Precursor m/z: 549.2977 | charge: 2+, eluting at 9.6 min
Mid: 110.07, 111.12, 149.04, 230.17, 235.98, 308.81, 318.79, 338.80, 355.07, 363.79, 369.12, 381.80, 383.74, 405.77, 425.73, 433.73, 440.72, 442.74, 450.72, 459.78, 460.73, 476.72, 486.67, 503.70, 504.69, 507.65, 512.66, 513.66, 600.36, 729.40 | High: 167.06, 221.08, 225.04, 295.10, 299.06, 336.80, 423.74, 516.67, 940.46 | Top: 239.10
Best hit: (tmt)-QIEEHGR
Confidence: probable
Molecular formula: C43[13C]4H77N14[15N]O15 | Theoretical neutral mass: 1096.5828 Da | Explained intensity: 8% | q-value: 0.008 | Source protein: G protein-regulated inducer of neurite outgrowth 1 (Gprin1, Q3UNH4) | Protein positions: 867-873 | Protein's organism: Mus musculus | Measured neutral mass: 1096.581 Da
Ions assigned: 600.36: b3 | 729.40: b4 | 433.73: b5^2+ | 110.07: imm. H | 230.17: cleaved tag

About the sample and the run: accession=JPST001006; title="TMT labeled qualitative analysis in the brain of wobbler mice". The sample was prepared from Mus musculus. Brain proteins digested, TMT-labelled, pooled, high-pH reversed-phase fractionated; LC-MS/MS on Q Exactive. Sample conditions: material: brain; tmt mix: wobbler and wild type; fraction: 12. Cleavage enzyme: trypsin. Run on Q Exactive.